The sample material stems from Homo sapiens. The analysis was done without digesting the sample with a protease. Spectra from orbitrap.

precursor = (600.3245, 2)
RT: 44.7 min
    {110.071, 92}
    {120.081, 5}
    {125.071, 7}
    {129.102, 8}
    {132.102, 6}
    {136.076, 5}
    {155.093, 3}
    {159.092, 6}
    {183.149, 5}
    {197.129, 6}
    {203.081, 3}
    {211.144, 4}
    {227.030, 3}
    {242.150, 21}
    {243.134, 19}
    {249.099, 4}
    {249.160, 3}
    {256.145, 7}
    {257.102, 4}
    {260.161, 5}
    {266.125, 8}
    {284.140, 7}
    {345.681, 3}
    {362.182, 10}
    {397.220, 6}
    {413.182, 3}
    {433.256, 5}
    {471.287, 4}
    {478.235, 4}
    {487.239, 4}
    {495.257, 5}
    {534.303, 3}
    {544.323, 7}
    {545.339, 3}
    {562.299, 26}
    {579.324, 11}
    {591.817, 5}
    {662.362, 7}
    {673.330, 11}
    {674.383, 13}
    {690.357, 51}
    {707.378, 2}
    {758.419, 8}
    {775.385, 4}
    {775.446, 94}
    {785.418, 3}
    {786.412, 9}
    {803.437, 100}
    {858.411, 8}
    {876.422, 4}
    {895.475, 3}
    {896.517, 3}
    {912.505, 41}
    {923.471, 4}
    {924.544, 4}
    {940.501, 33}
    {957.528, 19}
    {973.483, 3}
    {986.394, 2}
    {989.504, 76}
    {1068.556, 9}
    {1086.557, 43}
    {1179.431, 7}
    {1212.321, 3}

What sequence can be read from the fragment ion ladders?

Converting the precursor at m/z 600.3245 (2+) to neutral mass gives 1198.634 Da.

In the y series, reading runs from the C-terminus and begins at water plus a proton (19.018):
y1 132.102: +113.084 = L/I
y? 545.339: +413.237 = an open gap
y? 674.383: +129.044 = E
y? 989.504: +315.121 = a gap that may be E + W (this step gives no order)
y? 1086.557: +97.053 = P
Delta (MH+ - last y): 113.08 = L/I

The b-ion series, read from the N-terminus, with a start of 1.007 (one proton):
b2 211.144: +210.137 = a gap that may be L/I + P (this step gives no order)
b3 397.220: +186.076 = W
b? 1068.556: +671.336 = an open gap
The whole peptide (MH+ - H2O) lies 113.08 above the last b ion, matching L/I

b 397.220 plus y 674.383 differs from the neutral mass plus two protons by 129.05 = E

That gives LPWEE(413.237 Da)L; these steps do not settle the rest. Each L may be isoleucine.

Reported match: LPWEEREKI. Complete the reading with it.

REK accounts for the 413.237 gap (calc. 413.239).
Calculated mass 1198.635 Da; observed 1198.634 Da.

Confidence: probable
Fragment matches: 132.102 is y1 | 159.092 is imm(W) | 183.149 is a2 | 211.144 is b2 | 397.220 is b3 | 413.182 is int PWE | 495.257 is y7++ | 545.339 is y4 | 591.817 is parent-NH3++ | 674.383 is y5 | 785.418 is y6-H2O | 989.504 is y7 | 1068.556 is b8 | 1086.557 is y8
Apparently also in the isolation window: RYLEQLHQL, charge 2, m/z 600.33; its peaks: 260.161 is y2 | 433.256 is b3 | 562.299 is b4 | 690.357 is b5 | 803.437 is b6 | 940.501 is b7